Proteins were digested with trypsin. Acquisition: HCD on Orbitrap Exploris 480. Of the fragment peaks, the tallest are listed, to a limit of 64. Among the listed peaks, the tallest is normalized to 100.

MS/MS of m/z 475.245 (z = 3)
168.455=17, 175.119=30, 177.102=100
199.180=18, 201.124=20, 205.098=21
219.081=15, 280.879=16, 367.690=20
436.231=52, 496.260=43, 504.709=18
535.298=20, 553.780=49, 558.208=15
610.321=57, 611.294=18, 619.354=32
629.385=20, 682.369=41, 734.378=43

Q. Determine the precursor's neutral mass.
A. 1422.713 Da = 3 × (m/z − 1.00728).

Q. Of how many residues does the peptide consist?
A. Peptide length = 13 residues.

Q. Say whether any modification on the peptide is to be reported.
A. Modifications to report: none.

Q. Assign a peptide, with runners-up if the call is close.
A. GFLDGSLDKNTTR (confidence 99%)

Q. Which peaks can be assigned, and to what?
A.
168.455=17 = ?, 175.119=30 = y1, 177.102=100 = a2
199.180=18 = ?, 201.124=20 = internal SL, 205.098=21 = b2
219.081=15 = ?, 280.879=16 = ?, 367.690=20 = y6++
436.231=52 = ?, 496.260=43 = y9++, 504.709=18 = ?
535.298=20 = ?, 553.780=49 = y10++, 558.208=15 = ?
610.321=57 = y11++, 611.294=18 = ?, 619.354=32 = y5
629.385=20 = ?, 682.369=41 = ?, 734.378=43 = y6

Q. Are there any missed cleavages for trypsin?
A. No cut occurred after K9, so the count is 1.

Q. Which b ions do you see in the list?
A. b2.

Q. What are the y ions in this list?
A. y1, y5, y6, y9, y10 and y11.